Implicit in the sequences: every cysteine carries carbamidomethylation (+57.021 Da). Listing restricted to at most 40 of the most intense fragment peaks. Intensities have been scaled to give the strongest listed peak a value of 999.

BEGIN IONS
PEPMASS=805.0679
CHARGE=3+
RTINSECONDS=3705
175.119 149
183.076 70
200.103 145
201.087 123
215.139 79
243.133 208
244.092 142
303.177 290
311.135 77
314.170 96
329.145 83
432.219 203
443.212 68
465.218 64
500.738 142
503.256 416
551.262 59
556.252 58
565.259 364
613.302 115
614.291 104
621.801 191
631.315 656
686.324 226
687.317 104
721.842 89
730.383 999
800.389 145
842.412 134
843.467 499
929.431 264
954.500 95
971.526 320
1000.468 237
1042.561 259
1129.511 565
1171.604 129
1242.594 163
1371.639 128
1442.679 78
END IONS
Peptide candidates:
- QEGSRELEAELEAQLVQAEQR (prob. 0.99)
PTMs: none | Elemental formula: C99H165N31O39 | Mass error: -2.6 ppm | Share of listed intensity explained: 96% | Bonds covered: 14 of 20 | Protein: Nuclear distribution protein nudE-like 1 (NDEL1, Q9GZM8) | Position in protein: 41-61 | Neutral mass: 2412.182 Da
Peak assignments: y1 at 175.119; internal EA-H2O at 183.076; internal AQ at 200.103; internal EA at 201.087; internal EL-CO at 215.139; internal EL at 243.133; y2 at 303.177; internal EAQ-H2O at 311.135; internal LEA at 314.170; internal EAQ at 329.145; y3 at 432.219; internal ELEA at 443.212; b8++ at 465.218; b9++ at 500.738; y4 at 503.256; b10-H2O++ at 556.252; b10++ at 565.259; y5-H2O at 613.302; y5-NH3 at 614.291; b11++ at 621.801; y5 at 631.315; b12++ at 686.324; b13++ at 721.842; y6 at 730.383; b7 at 800.389; b15++ at 842.412; y7 at 843.467; b8 at 929.431; y8-NH3 at 954.500; y8 at 971.526; b9 at 1000.468; y9 at 1042.561; b10 at 1129.511; y10 at 1171.604; b11 at 1242.594; b12 at 1371.639; b13 at 1442.679

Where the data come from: organism=Homo sapiens. Fragmentation method: HCD.